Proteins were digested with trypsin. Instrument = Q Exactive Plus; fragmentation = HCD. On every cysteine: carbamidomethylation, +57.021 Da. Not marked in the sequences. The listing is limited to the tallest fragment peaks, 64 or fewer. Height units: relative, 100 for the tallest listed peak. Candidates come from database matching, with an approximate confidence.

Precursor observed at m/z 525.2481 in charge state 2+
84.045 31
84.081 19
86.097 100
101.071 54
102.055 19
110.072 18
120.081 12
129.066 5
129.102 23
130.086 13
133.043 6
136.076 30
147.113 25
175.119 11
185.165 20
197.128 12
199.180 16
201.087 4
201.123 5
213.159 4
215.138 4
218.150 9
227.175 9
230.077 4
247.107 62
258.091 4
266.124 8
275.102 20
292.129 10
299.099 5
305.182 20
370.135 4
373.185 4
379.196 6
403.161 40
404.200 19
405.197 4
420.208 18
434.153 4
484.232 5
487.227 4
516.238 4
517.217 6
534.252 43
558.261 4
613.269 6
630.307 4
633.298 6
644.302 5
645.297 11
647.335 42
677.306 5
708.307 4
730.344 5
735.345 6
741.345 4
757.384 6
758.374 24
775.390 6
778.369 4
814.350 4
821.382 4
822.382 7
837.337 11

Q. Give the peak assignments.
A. 147.113 = y1 +K, 404.200 = y3 +PC, 677.306 = y5 +CL, 837.337 = y6 +C, 213.159 = b2 +VL, 373.185 = b3 +C, 129.102 = y1-H2O, 130.086 = y1-NH3, 185.165 = a2, 516.238 = parent-H2O^2, 434.153 = internal-LCC, 84.081 = immonium K-NH3, 86.097 = immonium L/I, 133.043 = immonium C(cam)

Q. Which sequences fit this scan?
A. VLCCLPCK
Confidence: fairly confident, 90%
Alternatives: nothing close